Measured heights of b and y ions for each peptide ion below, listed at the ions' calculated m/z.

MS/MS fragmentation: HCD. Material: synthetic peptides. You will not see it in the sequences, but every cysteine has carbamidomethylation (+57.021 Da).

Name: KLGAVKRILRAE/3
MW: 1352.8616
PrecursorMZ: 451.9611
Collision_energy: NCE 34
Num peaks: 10
148.0604 4 y1
219.0975 1 y2
242.1863 2 b2
443.2851 1 y7^2
488.2827 1 y4
492.8193 6 y8^2
528.3378 4 y9^2
556.8486 100 y10^2
601.3668 2 y5
613.3906 100 y11^2

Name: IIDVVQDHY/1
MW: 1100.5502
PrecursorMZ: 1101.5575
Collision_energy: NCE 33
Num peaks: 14
227.1754 20 b2
319.1401 98 y2
342.2024 100 b3
434.1670 53 y3
441.2708 61 b4
540.3392 24 b5
562.2256 50 y4
661.2940 49 y5
668.3978 5 b6
760.3624 33 y6
783.4247 18 b7
875.3893 18 y7
920.4836 37 b8
988.4734 7 y8

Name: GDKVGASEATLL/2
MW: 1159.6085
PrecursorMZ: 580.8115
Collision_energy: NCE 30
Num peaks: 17
132.1019 71 y1
173.0557 4 b2
245.1860 75 y2
301.1506 10 b3
372.6798 7 b8^2
400.2191 14 b4
408.1983 11 b9^2
457.2405 6 b5
458.7222 27 b10^2
515.2642 12 b11^2
528.2776 25 b6
615.3097 14 b7
744.3522 31 b8
761.4039 5 y8
815.3893 44 b9
916.4371 100 b10
1029.5211 29 b11

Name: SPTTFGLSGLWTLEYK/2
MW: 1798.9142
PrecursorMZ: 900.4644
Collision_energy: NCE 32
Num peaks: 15
147.1128 24 y1
185.0921 42 b2
286.1397 37 b3
310.1761 39 y2
387.1874 31 b4
439.2187 36 y3
552.3028 19 y4
653.3505 49 y5
839.4298 31 y6
1009.5353 47 y8
1096.5674 70 y9
1209.6514 20 y10
1266.6729 100 y11
1413.7413 52 y12
1514.7889 24 y13

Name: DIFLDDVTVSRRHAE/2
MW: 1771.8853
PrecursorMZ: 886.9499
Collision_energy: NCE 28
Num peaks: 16
148.0604 4 y1
229.1183 4 b2
356.1565 8 y3
376.1867 10 b3
512.2576 6 y4
527.7913 100 y9^2
585.3047 99 y10^2
642.8182 8 y11^2
699.3602 4 y12^2
709.3754 8 b12^2
719.3246 5 b6
755.3907 4 y6
772.8944 8 y13^2
777.9048 7 b13^2
813.4233 25 b14^2
829.4365 84 y14^2

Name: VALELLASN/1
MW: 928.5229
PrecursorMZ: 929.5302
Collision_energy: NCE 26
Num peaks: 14
133.0608 1 y1
171.1128 4 b2
220.0928 10 y2
284.1969 13 b3
291.1299 7 y3
404.2140 12 y4
413.2395 46 b4
517.2980 14 y5
526.3235 100 b5
639.4076 63 b6
646.3406 5 y6
710.4447 41 b7
759.4247 3 y7
797.4767 9 b8

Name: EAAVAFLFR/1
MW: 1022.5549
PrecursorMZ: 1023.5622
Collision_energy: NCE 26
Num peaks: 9
175.1190 66 y1
322.1874 12 y2
371.1925 10 b4
442.2296 30 b5
589.2980 50 b6
653.3770 10 y5
702.3821 45 b7
849.4505 17 b8
894.5196 100 y8

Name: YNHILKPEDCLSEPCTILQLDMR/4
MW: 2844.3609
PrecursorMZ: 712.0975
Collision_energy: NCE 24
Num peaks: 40
175.1190 6 y1
278.1135 2 b2
306.1594 28 y2
331.6682 3 y5^2
388.2102 15 y6^2
415.1725 5 b3
421.1864 18 y3
444.7522 2 y7^2
495.2761 2 y8^2
528.2565 9 b4
533.9206 2 b13^3
534.2704 37 y4
566.2715 2 b14^3
619.6151 3 b15^3
623.8177 19 y10^2
635.7979 2 b10^2
641.3406 12 b5
653.2976 4 b16^3
662.3290 72 y5
690.9923 3 b17^3
692.3399 11 b11^2
728.6870 1 b18^3
735.8559 9 b12^2
769.4355 5 b6
775.4131 100 y6
800.3772 90 b13^2
848.9036 8 b14^2
888.4971 20 y7
925.9259 3 y15^2
928.9189 9 b15^2
979.4427 28 b16^2
989.5448 17 y8
1035.9847 13 b17^2
1092.5269 4 b18^2
1149.5754 1 y9
1156.5562 2 b19^2
1270.5885 1 b10
1383.6726 1 b11
1470.7046 2 b12
1599.7472 8 b13